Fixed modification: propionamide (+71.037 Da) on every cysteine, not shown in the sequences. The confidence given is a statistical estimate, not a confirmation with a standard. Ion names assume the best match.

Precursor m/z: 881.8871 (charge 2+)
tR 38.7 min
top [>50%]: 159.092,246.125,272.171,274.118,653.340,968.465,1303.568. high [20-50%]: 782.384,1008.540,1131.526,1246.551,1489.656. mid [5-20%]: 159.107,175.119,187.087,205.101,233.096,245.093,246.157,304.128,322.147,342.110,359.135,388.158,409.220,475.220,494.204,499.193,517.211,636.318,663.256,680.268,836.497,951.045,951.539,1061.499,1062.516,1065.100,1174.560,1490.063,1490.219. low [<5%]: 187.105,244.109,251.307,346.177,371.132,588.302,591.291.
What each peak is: 159.092 is imm(W), 175.119 is y1, 244.109 is internal WG, 246.125 is a2, 246.157 is y2, 274.118 is b2, 359.135 is internal WGD, 409.220 is y3, 636.318 is y5-NH3, 653.340 is y5, 782.384 is y6, 968.465 is y7, 1131.526 is y8, 1246.551 is y9, 1303.568 is y10, 1489.656 is y11
Top candidate: SWWGDYWEPFYAR, 0.99
Share of listed intensity explained: 68%
Bonds covered: 10 of 12
Neutral mass: 1761.760 Da
Likely co-fragmented peptide: TMLELINQLDGFDPR, 2+, precursor 881.44. Ions: 233.096 is b2, 272.171 is y2, 346.177 is b3, 475.220 is b4, 588.302 is b5, 591.291 is y5, 1061.499 is y9

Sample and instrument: The protease used was trypsin. The instrument was Orbitrap Exploris 240, and the fragmentation method was HCD.